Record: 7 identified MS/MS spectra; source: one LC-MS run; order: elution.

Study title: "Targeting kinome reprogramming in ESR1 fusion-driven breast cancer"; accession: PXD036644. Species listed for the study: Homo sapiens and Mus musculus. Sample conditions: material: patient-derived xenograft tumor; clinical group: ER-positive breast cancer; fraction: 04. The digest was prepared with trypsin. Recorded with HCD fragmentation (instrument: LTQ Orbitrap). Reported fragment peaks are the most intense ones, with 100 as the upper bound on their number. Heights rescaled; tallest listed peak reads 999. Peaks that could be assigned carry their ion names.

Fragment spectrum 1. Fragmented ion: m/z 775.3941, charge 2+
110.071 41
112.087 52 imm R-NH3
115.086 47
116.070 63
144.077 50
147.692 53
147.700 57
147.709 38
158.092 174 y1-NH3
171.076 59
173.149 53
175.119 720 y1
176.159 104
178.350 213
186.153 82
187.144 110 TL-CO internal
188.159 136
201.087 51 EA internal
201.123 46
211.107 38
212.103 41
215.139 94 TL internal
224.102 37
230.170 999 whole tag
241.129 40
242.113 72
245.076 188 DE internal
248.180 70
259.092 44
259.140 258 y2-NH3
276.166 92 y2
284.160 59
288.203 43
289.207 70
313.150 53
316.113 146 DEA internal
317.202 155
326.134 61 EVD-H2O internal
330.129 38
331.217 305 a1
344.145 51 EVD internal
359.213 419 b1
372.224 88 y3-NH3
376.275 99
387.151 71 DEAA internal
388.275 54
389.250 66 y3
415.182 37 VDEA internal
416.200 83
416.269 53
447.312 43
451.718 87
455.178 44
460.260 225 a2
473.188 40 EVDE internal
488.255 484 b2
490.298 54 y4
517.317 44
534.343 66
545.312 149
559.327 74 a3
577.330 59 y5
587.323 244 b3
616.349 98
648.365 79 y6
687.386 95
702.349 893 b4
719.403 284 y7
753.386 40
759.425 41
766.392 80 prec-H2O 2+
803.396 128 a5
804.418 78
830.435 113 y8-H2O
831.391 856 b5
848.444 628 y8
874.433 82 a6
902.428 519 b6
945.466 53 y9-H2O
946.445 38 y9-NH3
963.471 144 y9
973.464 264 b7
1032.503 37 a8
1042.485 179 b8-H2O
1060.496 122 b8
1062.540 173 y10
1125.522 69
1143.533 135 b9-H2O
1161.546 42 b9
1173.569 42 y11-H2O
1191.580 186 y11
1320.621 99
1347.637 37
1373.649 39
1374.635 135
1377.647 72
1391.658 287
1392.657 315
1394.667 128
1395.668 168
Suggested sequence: (tmt)-EEVDEAASTLTR [confident, 99%]
Cleavages seen: 11 of 11; Precursor neutral mass: 1548.774 Da

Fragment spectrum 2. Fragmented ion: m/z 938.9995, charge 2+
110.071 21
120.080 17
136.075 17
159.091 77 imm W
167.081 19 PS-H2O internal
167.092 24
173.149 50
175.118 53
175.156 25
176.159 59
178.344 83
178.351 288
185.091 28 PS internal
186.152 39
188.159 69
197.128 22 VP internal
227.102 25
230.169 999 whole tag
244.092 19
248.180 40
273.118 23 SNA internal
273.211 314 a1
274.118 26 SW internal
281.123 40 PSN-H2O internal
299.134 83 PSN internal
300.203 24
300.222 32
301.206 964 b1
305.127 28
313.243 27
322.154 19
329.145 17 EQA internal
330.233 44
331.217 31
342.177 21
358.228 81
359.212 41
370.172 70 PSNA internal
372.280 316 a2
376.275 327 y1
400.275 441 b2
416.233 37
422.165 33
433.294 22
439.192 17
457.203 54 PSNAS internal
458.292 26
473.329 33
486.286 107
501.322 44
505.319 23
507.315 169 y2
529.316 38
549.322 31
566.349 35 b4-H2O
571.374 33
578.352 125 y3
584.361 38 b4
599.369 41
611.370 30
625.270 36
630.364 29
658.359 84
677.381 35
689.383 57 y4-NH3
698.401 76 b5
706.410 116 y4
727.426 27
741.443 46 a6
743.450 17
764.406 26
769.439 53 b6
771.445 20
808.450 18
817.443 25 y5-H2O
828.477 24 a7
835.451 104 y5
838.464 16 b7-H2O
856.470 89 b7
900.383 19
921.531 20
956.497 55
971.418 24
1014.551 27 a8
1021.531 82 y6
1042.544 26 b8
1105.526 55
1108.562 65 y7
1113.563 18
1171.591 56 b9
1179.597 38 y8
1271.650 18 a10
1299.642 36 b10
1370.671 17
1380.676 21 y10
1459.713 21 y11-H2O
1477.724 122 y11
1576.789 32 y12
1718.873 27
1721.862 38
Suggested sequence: (tmt)-AVPSNASWEQAMK(tmt) [confident, 99%]
Cleavages seen: 12 of 12; Precursor neutral mass: 1875.984 Da

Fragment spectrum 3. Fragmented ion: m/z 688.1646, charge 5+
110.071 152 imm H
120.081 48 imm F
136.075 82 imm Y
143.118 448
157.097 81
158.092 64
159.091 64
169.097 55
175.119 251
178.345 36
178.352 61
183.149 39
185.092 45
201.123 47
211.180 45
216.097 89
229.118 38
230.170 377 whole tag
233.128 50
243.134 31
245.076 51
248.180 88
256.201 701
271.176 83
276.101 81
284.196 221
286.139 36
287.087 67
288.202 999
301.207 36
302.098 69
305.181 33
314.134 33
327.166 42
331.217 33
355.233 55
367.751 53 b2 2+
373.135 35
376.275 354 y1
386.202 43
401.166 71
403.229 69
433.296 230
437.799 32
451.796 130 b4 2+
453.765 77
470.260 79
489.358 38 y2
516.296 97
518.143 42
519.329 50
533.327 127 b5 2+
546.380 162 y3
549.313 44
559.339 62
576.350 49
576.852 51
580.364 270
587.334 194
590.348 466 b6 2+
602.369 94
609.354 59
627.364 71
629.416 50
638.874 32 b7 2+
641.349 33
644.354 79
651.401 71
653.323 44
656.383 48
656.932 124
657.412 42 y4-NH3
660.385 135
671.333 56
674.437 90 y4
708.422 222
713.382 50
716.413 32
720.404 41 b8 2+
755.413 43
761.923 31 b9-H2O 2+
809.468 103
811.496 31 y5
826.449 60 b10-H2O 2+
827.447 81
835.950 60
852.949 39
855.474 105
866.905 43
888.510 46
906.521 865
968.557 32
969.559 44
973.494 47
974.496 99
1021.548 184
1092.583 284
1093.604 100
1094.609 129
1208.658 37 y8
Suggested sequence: (tmt)-FK(tmt)PAYNPYTEPSM(ox)EVFSYHQGLK(tmt) [confident, 99%]
Cleavages seen: 12 of 22; Precursor neutral mass: 3435.787 Da

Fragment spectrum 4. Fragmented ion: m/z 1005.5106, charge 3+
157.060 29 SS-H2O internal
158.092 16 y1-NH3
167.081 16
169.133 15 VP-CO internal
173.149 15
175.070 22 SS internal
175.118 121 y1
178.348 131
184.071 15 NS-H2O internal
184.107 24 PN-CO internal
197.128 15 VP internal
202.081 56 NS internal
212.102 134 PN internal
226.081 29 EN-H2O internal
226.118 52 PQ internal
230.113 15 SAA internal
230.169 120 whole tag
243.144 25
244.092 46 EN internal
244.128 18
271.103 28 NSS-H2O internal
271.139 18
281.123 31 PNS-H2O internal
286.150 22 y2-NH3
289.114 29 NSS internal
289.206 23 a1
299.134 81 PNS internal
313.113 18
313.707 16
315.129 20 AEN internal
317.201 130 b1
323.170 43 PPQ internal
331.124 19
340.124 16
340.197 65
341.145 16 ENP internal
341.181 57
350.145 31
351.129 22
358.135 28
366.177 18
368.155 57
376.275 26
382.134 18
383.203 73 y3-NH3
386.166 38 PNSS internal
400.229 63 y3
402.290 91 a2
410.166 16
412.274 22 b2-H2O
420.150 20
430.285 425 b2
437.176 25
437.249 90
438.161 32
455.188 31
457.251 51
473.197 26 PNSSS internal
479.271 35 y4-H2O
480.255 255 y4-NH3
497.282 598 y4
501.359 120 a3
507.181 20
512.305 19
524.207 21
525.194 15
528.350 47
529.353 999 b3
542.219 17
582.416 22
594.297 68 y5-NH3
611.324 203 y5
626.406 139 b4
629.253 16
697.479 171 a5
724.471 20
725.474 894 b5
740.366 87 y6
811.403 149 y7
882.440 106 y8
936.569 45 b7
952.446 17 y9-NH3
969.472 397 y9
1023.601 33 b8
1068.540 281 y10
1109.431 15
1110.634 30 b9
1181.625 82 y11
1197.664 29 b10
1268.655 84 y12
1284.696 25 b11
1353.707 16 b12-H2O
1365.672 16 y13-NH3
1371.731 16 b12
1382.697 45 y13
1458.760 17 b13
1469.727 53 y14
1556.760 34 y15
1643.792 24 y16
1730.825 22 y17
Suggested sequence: (tmt)-SLVPVPNSSSSSSSSNSLVSAAENPPQR [confident, 99%]
Cleavages seen: 25 of 27; Precursor neutral mass: 3013.510 Da

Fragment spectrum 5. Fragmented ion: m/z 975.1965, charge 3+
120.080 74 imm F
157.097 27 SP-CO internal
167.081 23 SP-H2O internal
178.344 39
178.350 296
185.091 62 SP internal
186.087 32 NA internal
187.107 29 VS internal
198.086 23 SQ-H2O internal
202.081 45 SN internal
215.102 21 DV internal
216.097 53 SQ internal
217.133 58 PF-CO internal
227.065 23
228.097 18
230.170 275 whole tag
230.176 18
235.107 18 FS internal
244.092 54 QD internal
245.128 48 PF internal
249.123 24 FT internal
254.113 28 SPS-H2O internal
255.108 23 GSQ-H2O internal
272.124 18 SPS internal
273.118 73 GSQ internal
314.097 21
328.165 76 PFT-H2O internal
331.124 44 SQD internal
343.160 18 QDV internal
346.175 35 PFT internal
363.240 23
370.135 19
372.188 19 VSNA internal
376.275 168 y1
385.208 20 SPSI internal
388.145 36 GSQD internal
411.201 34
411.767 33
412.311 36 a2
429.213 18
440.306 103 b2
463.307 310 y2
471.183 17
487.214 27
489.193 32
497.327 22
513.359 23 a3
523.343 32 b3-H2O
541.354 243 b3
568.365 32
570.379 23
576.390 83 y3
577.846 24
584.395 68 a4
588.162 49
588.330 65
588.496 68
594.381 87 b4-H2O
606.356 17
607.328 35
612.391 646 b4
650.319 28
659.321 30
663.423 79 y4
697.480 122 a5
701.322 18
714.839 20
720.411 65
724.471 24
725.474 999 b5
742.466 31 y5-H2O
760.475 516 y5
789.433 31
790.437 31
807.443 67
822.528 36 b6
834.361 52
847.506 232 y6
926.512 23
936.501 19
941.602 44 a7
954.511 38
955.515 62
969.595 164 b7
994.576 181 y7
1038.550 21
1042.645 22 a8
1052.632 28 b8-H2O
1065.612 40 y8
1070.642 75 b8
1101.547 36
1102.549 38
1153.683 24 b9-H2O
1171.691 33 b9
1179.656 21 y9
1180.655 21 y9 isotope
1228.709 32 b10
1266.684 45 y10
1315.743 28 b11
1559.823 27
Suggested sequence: (tmt)-PLTALPFTTGSQDVSNAFSPSISK(tmt) [probable, 90%]
Cleavages seen: 20 of 23; Precursor neutral mass: 2922.568 Da

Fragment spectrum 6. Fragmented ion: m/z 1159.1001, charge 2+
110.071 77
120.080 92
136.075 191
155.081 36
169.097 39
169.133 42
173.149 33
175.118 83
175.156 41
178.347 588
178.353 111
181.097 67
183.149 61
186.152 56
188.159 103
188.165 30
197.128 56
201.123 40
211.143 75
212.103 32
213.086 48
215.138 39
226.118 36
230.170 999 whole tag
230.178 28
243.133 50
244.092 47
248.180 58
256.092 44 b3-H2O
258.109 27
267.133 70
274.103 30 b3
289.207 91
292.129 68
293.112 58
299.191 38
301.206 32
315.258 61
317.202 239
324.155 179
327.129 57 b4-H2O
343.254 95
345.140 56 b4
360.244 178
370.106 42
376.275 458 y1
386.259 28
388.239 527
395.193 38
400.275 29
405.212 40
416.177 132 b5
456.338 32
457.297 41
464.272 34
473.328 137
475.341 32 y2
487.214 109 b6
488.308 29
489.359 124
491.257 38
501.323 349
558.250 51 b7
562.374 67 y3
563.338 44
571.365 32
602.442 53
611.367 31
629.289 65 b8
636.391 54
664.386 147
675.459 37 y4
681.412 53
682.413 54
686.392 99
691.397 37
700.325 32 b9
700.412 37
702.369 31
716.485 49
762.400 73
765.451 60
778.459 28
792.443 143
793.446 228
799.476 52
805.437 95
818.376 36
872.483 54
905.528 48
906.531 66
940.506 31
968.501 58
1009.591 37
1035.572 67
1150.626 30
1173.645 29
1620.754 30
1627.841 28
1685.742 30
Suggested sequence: (ac)-GSSAAAAAAAAAAADSAQWLSVK(tmt) [probable, 90%]
Cleavages seen: 11 of 22; Precursor neutral mass: 2316.186 Da

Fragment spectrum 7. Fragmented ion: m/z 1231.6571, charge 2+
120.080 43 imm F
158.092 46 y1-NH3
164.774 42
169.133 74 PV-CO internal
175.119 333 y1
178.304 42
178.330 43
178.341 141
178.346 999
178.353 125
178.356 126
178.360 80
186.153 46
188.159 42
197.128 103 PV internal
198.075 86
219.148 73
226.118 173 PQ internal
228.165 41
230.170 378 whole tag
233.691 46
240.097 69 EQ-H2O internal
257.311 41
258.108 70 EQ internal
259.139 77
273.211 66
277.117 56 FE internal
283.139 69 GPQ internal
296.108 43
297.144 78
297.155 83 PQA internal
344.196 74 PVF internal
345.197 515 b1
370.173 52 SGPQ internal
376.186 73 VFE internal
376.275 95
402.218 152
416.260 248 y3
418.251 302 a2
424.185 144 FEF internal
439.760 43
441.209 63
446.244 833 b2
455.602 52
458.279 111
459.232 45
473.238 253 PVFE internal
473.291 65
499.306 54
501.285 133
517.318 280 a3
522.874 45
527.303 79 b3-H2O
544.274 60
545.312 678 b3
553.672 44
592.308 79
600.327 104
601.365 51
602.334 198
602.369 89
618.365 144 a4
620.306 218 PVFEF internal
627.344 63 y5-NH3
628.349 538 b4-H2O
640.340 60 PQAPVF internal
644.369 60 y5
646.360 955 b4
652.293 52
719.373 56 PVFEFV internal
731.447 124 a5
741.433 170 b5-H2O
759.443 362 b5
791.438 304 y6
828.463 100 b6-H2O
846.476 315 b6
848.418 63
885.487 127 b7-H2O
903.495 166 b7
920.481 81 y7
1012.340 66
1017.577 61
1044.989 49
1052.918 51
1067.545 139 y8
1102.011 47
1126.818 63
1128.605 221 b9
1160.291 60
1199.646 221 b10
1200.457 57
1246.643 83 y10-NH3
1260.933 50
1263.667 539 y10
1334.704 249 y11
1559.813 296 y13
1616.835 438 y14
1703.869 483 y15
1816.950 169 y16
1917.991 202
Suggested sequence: (tmt)-DTVTISGPQAPVFEFVEQLR [confident, 99%]
Cleavages seen: 15 of 19; Precursor neutral mass: 2461.300 Da